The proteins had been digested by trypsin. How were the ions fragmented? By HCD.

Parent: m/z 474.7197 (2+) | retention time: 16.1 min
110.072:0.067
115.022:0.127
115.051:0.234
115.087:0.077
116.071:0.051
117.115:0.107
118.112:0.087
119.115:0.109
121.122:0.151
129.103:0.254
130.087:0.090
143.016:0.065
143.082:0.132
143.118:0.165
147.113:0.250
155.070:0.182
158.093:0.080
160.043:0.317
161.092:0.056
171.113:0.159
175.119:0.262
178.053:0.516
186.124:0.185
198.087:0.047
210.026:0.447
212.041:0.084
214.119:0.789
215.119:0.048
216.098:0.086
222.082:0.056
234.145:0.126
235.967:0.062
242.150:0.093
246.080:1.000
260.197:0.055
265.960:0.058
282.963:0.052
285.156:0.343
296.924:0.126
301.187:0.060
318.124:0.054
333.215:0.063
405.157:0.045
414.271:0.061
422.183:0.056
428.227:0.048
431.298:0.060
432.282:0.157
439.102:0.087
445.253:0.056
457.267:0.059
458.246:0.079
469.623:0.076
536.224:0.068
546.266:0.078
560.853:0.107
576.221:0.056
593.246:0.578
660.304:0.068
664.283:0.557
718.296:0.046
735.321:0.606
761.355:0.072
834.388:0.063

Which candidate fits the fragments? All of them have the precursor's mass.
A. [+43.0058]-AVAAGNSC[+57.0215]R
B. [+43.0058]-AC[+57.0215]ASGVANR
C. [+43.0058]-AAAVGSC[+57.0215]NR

Final answer: A, [+43.0058]-AVAAGNSC[+57.0215]R. For the b and y ions, the match counts are 10 for A, 3 for B and 5 for C.

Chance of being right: 99%
What each peak is: 115.051 (b1); 158.093 (y1-17); 175.119 (y1); 186.124 (a2); 214.119 (b2); 242.150 (internal VAA); 285.156 (b3); 318.124 (y2-17); 405.157 (y3-17); 422.183 (y3); 536.224 (y4); 576.221 (y5-17); 593.246 (y5); 664.283 (y6); 718.296 (y7-17); 735.321 (y7); 834.388 (y8)